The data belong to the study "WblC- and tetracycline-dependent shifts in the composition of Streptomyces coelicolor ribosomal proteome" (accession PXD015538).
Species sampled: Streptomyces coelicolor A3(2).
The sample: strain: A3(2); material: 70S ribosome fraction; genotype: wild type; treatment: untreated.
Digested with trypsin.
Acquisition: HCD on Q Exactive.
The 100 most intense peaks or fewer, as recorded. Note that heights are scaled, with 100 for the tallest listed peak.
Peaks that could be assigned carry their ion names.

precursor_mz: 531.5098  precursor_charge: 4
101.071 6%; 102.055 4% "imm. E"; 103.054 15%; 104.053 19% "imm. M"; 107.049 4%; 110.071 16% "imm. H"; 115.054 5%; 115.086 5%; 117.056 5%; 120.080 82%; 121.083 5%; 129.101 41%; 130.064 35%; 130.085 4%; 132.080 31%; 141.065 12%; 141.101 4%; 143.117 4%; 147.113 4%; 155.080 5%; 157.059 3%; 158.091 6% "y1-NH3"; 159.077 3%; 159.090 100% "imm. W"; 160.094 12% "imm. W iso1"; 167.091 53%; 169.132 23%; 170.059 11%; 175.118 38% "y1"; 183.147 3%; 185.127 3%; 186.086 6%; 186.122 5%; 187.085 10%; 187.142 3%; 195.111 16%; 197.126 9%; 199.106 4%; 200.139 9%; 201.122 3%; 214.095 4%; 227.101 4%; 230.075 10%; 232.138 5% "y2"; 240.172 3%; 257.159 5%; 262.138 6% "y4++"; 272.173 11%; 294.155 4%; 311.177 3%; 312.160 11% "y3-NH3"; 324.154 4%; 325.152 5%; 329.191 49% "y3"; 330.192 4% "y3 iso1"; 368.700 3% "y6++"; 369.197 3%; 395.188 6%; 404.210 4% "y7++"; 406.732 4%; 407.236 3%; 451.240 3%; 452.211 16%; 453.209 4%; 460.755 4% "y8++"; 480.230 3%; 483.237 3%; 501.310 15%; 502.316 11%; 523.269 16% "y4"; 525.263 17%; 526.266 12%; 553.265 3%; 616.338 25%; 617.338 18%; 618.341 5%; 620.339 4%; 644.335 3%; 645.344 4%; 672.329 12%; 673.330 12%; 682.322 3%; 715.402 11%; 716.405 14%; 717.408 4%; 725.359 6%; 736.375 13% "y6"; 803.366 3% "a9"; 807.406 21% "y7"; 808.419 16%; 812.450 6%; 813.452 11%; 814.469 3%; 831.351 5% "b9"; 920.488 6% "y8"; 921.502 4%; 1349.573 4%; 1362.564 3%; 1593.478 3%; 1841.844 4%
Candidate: MGSGKGSPEWWIANVH[Carbamidomethyl]PGR, tentative, 40%
Observed mass: 2122.010 Da